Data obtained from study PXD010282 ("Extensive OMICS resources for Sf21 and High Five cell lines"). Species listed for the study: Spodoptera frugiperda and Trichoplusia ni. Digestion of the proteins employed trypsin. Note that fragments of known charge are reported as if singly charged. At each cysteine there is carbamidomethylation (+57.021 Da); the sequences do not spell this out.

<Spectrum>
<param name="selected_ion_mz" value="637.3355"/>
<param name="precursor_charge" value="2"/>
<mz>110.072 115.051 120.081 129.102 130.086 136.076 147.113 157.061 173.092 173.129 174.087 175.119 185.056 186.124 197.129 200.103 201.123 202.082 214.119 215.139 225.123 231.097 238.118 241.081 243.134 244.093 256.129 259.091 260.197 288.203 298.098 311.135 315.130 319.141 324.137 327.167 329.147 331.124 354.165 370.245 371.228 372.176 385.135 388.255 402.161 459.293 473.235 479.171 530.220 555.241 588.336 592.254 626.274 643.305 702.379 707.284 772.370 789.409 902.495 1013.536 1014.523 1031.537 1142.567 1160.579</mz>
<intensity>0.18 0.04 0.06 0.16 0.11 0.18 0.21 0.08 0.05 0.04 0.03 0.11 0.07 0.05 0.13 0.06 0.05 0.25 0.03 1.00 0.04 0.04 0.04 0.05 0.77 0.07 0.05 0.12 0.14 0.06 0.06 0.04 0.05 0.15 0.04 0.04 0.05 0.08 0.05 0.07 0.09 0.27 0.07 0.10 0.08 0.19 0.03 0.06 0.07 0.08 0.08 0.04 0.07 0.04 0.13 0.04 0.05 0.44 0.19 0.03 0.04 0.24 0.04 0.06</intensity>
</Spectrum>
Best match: LEELSNEAQIK (prob. 99%)
Modified residues: none
Calculated monoisotopic mass: 1272.6561 Da
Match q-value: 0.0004
Organism: Spodoptera frugiperda
Annotated peaks: y1 at 147.113, y2 at 260.197, y3 at 388.255, y4 at 459.293, y5 at 588.336, y6 at 702.379, y7 at 789.409, y8 at 902.495, y9 at 1031.537, y10 at 1160.579, b2 at 243.134, b3 at 372.176, y1-H2O at 129.102, y1-NH3 at 130.086, y3-H2O at 370.245, y3-NH3 at 371.228, y10-H2O at 1142.567, b2-H2O at 225.123, b3-H2O at 354.165, a2 at 215.139, int. LS-CO at 173.129, int. SN-CO at 174.087, int. AQ at 200.103, int. LS at 201.123, int. SN at 202.082, int. EE-CO at 231.097, int. EE-H2O at 241.081, int. NE at 244.093, int. EE at 259.091, int. EAQ-H2O at 311.135, int. NEA at 315.130, int. EAQ at 329.147, int. SNE at 331.124, int. SNEA at 402.161